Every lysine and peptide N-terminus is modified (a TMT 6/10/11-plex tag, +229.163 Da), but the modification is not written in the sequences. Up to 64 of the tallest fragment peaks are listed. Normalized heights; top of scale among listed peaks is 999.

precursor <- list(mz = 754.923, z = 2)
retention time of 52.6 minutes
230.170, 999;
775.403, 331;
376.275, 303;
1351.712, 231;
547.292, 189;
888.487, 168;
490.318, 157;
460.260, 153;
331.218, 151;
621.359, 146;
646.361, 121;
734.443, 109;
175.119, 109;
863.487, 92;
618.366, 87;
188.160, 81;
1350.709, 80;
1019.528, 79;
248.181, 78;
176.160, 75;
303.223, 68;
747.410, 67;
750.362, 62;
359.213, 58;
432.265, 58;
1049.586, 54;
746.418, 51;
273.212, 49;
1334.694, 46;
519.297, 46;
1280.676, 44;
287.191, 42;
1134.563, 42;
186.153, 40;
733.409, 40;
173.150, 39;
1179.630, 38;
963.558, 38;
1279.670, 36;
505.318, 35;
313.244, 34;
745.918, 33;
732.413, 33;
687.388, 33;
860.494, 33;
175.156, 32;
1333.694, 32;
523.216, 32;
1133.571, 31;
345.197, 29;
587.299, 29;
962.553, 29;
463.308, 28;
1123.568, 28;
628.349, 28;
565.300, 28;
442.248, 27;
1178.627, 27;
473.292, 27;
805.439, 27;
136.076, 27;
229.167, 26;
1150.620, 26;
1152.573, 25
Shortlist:
1. TESVELMNK (firm, 99%)
Molecular formula: C59[13C]8H115N13[15N]2O21S; Monoisotopic mass: 1507.8322 Da; Explained intensity: 70%; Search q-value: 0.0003; Taxon: Drosophila melanogaster; Observed mass: 1507.831 Da; Order not shown by the fragments: none
Annotated peaks: 230.170 is intact tag, 303.223 is a1, 331.218 is b1, 359.213 is y4-NH3 2+, 376.275 is y1, 432.265 is a2, 442.248 is b2-H2O, 460.260 is b2, 473.292 is y2-NH3, 490.318 is y2, 519.297 is a3, 547.292 is b3, 618.366 is a4, 621.359 is y3, 628.349 is b4-H2O, 646.361 is b4, 734.443 is y4, 745.918 is p-H2O 2+, 746.418 is p-H2O 2+ isotope, 747.410 is a5, 775.403 is b5, 860.494 is a6, 863.487 is y5, 888.487 is b6, 962.553 is y6, 1019.528 is b7, 1049.586 is y7, 1133.571 is b8, 1178.627 is y8, 1179.630 is y8 isotope

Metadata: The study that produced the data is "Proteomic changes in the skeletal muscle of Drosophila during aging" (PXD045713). In terms of species, the sample is from Drosophila melanogaster. Recorded for this sample: run type: fraction series; strain: w1118; material: thorax (skeletal muscle), male; mixed conditions: age 1 week and 8 weeks; fraction: 13. The digest was prepared with trypsin. Spectra from Orbitrap Fusion, fragmentation method HCD.